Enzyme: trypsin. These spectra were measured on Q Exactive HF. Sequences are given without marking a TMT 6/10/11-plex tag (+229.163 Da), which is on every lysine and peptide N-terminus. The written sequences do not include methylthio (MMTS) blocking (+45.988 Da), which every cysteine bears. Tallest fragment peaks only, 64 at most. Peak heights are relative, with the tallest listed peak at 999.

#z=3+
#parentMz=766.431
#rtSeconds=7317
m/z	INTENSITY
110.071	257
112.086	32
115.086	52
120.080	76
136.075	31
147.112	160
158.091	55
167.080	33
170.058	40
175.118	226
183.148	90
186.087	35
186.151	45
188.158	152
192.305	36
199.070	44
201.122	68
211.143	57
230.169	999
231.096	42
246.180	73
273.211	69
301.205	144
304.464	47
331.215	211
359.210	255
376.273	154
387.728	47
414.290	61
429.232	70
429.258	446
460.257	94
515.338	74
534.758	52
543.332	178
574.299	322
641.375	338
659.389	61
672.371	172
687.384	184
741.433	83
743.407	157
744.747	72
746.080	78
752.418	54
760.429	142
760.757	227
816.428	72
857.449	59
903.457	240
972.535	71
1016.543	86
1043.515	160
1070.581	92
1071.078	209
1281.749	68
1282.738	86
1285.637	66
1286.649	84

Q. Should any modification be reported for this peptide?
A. No.

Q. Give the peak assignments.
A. 175.118 = y1, 429.258 = y5^2+, 972.535 = y6, 1281.749 = y9, 641.375 = y9^2+, 741.433 = y11^2+, 359.210 = b1, 460.257 = b2, 574.299 = b3, 687.384 = b4, 816.428 = b5, 903.457 = b6, 1016.543 = b7, 158.091 = y1-NH3, 301.205 = y3-H2O^2+, 331.215 = a1, 659.389 = a4, 760.429 = precursor-H2O^3+, 760.757 = precursor-NH3^3+, 183.148 = LP-CO internal, 201.122 = SL internal, 211.143 = LP internal, 429.232 = LVDT internal, 110.071 = immonium H, 112.086 = immonium R-NH3, 230.169 = tag ion

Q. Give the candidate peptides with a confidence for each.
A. ETNLESLPLVDTHSKR
Match probability: 0.99